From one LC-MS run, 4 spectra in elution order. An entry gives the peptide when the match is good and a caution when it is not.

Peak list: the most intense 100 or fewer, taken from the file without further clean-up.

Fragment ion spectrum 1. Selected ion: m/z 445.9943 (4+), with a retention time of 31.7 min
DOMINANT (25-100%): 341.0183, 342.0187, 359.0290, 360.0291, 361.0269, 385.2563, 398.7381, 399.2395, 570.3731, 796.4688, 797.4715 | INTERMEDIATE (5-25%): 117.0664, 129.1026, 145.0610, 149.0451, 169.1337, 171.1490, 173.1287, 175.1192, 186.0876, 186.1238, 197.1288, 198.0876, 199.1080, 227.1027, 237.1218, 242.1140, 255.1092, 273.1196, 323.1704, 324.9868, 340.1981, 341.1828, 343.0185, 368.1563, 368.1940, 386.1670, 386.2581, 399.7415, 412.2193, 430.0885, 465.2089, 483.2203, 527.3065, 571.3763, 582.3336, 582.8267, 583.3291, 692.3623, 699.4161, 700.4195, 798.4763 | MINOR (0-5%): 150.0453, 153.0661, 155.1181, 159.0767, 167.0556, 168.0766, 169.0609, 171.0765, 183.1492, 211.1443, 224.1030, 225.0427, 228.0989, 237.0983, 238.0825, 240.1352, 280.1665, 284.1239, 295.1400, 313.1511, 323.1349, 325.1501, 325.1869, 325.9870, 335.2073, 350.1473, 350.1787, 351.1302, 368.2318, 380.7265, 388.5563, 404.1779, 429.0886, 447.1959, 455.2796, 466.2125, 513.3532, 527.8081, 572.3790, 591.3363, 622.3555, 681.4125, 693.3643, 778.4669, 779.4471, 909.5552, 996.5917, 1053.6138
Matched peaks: 117.07 -> a2, 145.06 -> b2, 159.08 -> int. SA, 169.13 -> int. PV-28, 175.12 -> y1, 183.15 -> int. IP-28, 186.09 -> int. QG, 186.12 -> int. GK, 197.13 -> int. PV, 198.09 -> b3-18, 199.11 -> int. TP, 211.14 -> int. IP, 227.10 -> int. PE, 255.11 -> int. QGS-18, 273.12 -> int. QGS, 284.12 -> int. PEG, 325.19 -> int. PVQ, 368.23 -> y3-17, 385.26 -> y3, 386.17 -> b5-18, 386.26 -> y3+i, 398.74 -> y7^2, 399.24 -> y7^2+i, 399.74 -> y7^2+2i, 404.18 -> b5, 412.22 -> int. PEGK, 455.28 -> y8^2, 483.22 -> b6-18, 513.35 -> y4, 527.31 -> y10^2, 527.81 -> y10^2+i, 570.37 -> y5, 571.38 -> y5+i, 572.38 -> y5+2i, 582.33 -> y11-18^2, 582.83 -> y11-17^2, 583.33 -> y11-17^2+i, 591.34 -> y11^2, 622.36 -> int. PEGKPL, 699.42 -> y6, 700.42 -> y6+i, 779.45 -> y7-17, 796.47 -> y7, 797.47 -> y7+i, 798.48 -> y7+2i, 909.56 -> y8, 996.59 -> y9, 1053.61 -> y10
Best hit: GSASTPVQGSIPEGKPLR, 99%
Formula: C76H129N23O26
Monoisotopic mass: 1779.9479 Da
Neutral mass: 1779.948 Da
Residues the ladder does not order: G1-S2, A3-T5, P6-V7, P16-L17

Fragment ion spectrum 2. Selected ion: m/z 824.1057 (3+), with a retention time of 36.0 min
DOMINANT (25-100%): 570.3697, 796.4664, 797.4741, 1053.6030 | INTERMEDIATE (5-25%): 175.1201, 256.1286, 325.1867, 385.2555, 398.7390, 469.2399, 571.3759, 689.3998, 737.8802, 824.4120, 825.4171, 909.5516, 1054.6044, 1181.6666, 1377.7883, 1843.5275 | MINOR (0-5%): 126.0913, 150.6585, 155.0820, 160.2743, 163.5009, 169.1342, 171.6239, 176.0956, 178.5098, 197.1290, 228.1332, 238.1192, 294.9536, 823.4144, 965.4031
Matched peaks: 126.09 -> Imm-K(ac)-17, 155.08 -> b2, 169.13 -> int. PV-28, 175.12 -> y1, 197.13 -> int. PV, 228.13 -> a3, 238.12 -> b3-18, 256.13 -> b3, 325.19 -> int. PVQ, 385.26 -> y3, 398.74 -> y7^2, 469.24 -> int. PVQGS, 570.37 -> y5, 571.38 -> y5+i, 689.40 -> y13^2, 796.47 -> y7, 797.47 -> y7+i, 909.55 -> y8, 1053.60 -> y10, 1054.60 -> y10+i, 1181.67 -> y11, 1377.79 -> y13
Best hit: GPTYTK(ac)GSASTPVQGSIPEGKPLR, 50%; or (ac)-GPTYTKGSASTPVQGSIPEGKPLR, 40%
Neutral mass: 2469.295 Da

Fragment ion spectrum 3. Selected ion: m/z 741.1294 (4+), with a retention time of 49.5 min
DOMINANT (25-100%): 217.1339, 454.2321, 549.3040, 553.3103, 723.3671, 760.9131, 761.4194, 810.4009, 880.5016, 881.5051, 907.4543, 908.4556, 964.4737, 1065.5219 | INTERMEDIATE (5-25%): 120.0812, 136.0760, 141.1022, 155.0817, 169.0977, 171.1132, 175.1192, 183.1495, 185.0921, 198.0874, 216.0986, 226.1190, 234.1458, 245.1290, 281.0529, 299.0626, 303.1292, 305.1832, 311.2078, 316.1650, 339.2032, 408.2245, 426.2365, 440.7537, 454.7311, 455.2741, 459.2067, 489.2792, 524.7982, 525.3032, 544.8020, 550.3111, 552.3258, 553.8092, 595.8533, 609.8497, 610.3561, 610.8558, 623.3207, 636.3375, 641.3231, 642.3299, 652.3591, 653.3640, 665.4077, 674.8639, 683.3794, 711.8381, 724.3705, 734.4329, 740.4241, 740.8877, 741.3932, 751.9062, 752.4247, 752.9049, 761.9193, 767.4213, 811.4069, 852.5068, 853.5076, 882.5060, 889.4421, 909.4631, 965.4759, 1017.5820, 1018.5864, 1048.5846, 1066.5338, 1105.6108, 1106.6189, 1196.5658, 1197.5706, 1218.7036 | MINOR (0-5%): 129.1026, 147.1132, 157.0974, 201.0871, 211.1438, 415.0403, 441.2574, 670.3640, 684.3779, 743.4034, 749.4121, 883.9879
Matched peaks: 120.08 -> Imm-F, 129.10 -> y1-18, 141.10 -> int. PA-28, 147.11 -> y1, 155.08 -> int. GP, 157.10 -> int. PS-28, 169.10 -> int. PA, 171.11 -> b2, 183.15 -> int. PL-28, 185.09 -> int. PS, 198.09 -> int. SQ-18, 211.14 -> int. PL, 216.10 -> int. SQ, 217.13 -> int. PF-28, 226.12 -> int. QP, 234.15 -> y2, 245.13 -> int. PF, 303.13 -> int. STN, 305.18 -> y3, 316.17 -> int. PFA, 339.20 -> int. PAGI, 426.24 -> int. PLSQ, 440.75 -> b8^2, 441.26 -> b8^2+i, 454.23 -> y9^2, 454.73 -> y9^2+i, 455.27 -> b4, 489.28 -> b9^2, 524.80 -> b10^2, 525.30 -> b10^2+i, 544.80 -> b11-17^2, 549.30 -> y5, 550.31 -> y5+i, 552.33 -> b5, 553.31 -> b11^2, 553.81 -> b11^2+i, 609.85 -> b12^2, 610.36 -> b12^2+i, 610.86 -> b12^2+2i, 636.34 -> y6, 653.36 -> b13^2, 665.41 -> b6, 711.84 -> y14-18^2, 723.37 -> y7, 724.37 -> y7+i, 734.43 -> b7-18, 751.91 -> b15-18^2, 760.91 -> b15^2, 761.42 -> b15^2+i, 761.92 -> b15^2+2i, 810.40 -> y8, 811.41 -> y8+i, 852.51 -> a8, 853.51 -> a8+i, 880.50 -> b8, 881.51 -> b8+i, 882.51 -> b8+2i, 889.44 -> y9-18, 907.45 -> y9, 908.46 -> y9+i, 909.46 -> y9+2i, 964.47 -> y10, 965.48 -> y10+i, 1048.58 -> b10, 1065.52 -> y11, 1066.53 -> y11+i, 1105.61 -> b11, 1106.62 -> b11+i, 1196.57 -> y12, 1197.57 -> y12+i, 1218.70 -> b12
Best hit: LGQRPLSQPAGISTNPFMTGPSSSPFASK selected as M+1, 90%
Formula: C130H206N36O41S
Monoisotopic mass: 2959.4862 Da
Neutral mass: 2960.488 Da (M+1 peak)
Residues the ladder does not order: L1-G2, Q3-R4, S7-Q8, T14-N15, P16-F17, P25-F26

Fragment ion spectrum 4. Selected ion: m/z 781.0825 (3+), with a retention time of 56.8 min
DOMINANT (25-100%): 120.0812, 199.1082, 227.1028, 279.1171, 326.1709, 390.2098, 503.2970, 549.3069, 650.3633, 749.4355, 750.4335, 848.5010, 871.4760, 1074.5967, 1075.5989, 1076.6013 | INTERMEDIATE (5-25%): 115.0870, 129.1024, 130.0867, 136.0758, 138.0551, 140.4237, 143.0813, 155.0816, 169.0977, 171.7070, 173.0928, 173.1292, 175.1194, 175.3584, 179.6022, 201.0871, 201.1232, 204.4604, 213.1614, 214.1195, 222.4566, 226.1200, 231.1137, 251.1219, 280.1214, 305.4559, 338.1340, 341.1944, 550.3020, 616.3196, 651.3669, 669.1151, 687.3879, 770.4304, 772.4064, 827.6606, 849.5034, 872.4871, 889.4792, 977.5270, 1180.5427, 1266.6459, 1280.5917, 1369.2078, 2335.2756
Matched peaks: 120.08 -> Imm-F, 173.13 -> int. SI-28, 175.12 -> y1, 199.11 -> int. EP-28, 201.12 -> int. SI, 227.10 -> int. EP, 326.17 -> int. PEV, 390.21 -> y3, 503.30 -> y4, 650.36 -> y5, 651.37 -> y5+i, 749.44 -> y6, 750.43 -> y6+i, 848.50 -> y7, 849.50 -> y7+i, 1074.60 -> y9, 1075.60 -> y9+i, 1076.60 -> y9+2i
Best hit: (ac)-VKSISMTTFTEPEVVFLQSR, 90%
Formula: C105H169N25O33S
Monoisotopic mass: 2340.2035 Da
Neutral mass: 2340.226 Da
Residues the ladder does not order: V1-E11, P12-E13, Q18-S19

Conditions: Sample organism: Homo sapiens. The proteins had been digested by trypsin. Tandem mass spectra were obtained by HCD.